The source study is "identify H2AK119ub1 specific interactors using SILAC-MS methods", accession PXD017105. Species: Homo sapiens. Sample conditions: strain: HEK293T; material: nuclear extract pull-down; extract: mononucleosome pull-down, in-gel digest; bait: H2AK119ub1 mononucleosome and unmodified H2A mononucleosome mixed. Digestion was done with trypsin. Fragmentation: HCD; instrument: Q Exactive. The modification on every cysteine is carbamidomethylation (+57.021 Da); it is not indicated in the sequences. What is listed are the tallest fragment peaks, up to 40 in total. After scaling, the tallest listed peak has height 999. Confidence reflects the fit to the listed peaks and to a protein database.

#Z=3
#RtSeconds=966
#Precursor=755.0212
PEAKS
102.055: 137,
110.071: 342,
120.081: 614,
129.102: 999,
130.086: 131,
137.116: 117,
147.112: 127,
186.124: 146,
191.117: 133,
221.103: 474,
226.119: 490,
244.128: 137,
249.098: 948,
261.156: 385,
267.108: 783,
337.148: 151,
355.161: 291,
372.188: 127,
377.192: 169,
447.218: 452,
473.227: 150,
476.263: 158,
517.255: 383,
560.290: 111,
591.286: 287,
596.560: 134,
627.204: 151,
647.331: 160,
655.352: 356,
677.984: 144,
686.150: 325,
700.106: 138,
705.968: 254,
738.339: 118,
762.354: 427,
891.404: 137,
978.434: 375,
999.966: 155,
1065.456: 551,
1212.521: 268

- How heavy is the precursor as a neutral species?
  2262.042 Da, calculated as (m/z − 1.00728) × 3.

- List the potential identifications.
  {"EHKVDKNEAFSSEDSLGENK": "high"}

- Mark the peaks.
  a1+ = 102.055 | H immonium = 110.071 | F immonium = 120.081 | y1-H2O+ = 129.102 | y1-NH3+ = 130.086 | y1+ = 147.112 | y2-NH3+ = 244.128 | b2-H2O+ = 249.098 | y2+ = 261.156 | b2+ = 267.108 | y3-H2O+ = 372.188 | b3-H2O+ = 377.192 | y4+ = 447.218 | b4-H2O+ = 476.263 | b9-H2O++ = 517.255 | b5-H2O+ = 591.286 | y6+ = 647.331 | y7+ = 762.354 | y8+ = 891.404 | y9+ = 978.434 | y10+ = 1065.456 | y11+ = 1212.521

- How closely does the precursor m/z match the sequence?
  Using the theoretical m/z of 755.0206, one obtains an error of +0.8 ppm.